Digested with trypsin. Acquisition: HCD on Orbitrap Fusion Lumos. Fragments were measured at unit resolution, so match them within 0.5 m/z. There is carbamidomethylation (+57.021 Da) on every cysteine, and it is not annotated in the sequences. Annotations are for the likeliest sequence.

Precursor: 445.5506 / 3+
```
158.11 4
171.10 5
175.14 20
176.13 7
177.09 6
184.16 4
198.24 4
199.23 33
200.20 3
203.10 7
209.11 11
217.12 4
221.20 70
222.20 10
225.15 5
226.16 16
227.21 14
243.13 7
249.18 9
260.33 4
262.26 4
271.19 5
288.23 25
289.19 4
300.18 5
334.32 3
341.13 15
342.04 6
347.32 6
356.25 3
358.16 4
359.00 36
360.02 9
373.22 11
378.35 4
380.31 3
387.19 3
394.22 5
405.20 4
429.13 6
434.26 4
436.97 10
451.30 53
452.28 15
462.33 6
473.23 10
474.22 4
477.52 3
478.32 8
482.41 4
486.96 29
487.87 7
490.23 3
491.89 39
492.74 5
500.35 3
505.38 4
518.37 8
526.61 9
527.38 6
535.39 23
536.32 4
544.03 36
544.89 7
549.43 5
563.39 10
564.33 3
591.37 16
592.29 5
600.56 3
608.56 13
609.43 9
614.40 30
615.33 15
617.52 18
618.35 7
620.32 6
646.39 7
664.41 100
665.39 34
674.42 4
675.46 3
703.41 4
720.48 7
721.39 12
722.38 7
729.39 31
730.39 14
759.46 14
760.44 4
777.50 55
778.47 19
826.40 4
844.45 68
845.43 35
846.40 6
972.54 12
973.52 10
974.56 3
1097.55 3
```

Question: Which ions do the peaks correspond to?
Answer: {"y1+ +R": 175.14, "y2+ +I": 288.23, "y3+ +Y": 451.30, "y3++": 226.16, "y4+ +Y": 614.40, "y5+ +D": 729.39, "y6+ +D": 844.45, "y7+ +K": 972.54, "y7++": 486.96, "y8++ +N": 544.03, "y9++ +F": 617.52, "b2+ +TF": 249.18, "b6+": 721.39, "y1-NH3+": 158.11, "y2-NH3+": 271.19, "y9-H2O++": 608.56, "b4-H2O+": 473.23, "a2+": 221.20, "y3+ iso1": 452.28, "y4+ iso1": 615.33, "b6+ iso1": 722.38, "y5+ iso1": 730.39, "y6+ iso1": 845.43}

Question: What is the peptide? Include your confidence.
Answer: TFNKDDYYIR
Match confidence: very strong